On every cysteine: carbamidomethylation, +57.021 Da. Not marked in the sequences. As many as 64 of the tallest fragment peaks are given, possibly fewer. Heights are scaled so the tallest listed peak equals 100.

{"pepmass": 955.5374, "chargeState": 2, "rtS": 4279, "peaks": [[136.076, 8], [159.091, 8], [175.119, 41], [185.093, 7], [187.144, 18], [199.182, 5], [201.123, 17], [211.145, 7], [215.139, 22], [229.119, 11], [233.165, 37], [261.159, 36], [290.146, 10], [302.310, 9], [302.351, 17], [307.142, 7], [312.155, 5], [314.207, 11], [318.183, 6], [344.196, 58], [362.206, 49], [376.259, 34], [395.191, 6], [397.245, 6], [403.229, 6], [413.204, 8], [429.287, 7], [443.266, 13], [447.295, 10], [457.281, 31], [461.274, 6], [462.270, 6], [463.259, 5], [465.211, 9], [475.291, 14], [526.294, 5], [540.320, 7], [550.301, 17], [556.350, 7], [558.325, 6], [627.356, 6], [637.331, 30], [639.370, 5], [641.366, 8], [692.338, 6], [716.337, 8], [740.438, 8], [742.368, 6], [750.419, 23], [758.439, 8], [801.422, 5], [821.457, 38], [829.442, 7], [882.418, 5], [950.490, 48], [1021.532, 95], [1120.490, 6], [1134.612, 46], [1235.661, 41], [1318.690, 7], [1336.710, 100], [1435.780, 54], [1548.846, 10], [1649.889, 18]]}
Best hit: FITIVTTLAEALSFIDR, probability 99%
Modifications: none
Chemical formula: C89H144N20O26
Calculated mass: 1909.0561 Da
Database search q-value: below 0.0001
Measured neutral mass: 1909.060 Da
Order not fixed by the main ion series: F1-I2
Peaks accounted for:
1336.71: y12
1021.53: y9
344.20: b3-H2O
1435.78: y13
362.21: b3
950.49: y8
1134.61: y10
175.12: y1
1235.66: y11
821.46: y7
233.17: a2
261.16: b2
457.28: b4-H2O
637.33: y5
750.42: y6
215.14: IT internal
1649.89: y15
187.14: IT-CO internal
550.30: y4
201.12: VT internal
475.29: b4
229.12: ID internal
314.21: TIV internal
290.15: y2
1548.85: y14
447.30: a4
758.44: b7-H2O
556.35: b5-H2O
1318.69: y12-H2O
461.27: LSFI internal
403.23: y3

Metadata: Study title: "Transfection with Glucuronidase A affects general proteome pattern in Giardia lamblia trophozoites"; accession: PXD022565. The origin of the sample is Giardia duodenalis assemblage B. The digest was prepared with trypsin. The mass spectrometer used was Q Exactive HF, with HCD as the fragmentation method.